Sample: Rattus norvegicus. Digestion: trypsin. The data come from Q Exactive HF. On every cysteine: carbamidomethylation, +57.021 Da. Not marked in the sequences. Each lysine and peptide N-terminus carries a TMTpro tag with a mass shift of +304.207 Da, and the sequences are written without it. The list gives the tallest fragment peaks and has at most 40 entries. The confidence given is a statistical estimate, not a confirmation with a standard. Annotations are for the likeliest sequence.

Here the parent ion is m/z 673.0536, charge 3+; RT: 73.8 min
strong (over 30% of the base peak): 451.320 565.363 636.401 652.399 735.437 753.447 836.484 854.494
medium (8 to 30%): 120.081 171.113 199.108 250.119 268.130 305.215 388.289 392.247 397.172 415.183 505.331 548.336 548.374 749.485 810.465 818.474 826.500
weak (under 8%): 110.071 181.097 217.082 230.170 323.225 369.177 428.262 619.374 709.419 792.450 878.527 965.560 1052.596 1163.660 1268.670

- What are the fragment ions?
  451.320 y1
565.363 y2
636.401 y3
749.485 y4
878.527 y5
965.560 y6
1163.660 y8
392.247 b1
505.331 b2
652.399 b3
753.447 b4
854.494 b5
1052.596 b7
1268.670 b9
548.336 y2-NH3
619.374 y3-NH3
735.437 b4-H2O
836.484 b5-H2O
826.500 a5
171.113 internal TP-CO
181.097 internal TP-H2O
199.108 internal TP
217.082 internal SE
415.183 internal PTSE
120.081 Imm-F
305.215 cleaved tag

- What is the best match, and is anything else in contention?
  SIFTTPTSELANK (99%)

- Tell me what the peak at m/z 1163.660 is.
  The ion y8 accounts for m/z 1163.660: the last 8 residues (PTSELANK), charge 1+.

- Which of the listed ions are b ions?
  b1, b2, b3, b4, b5, b7 and b9.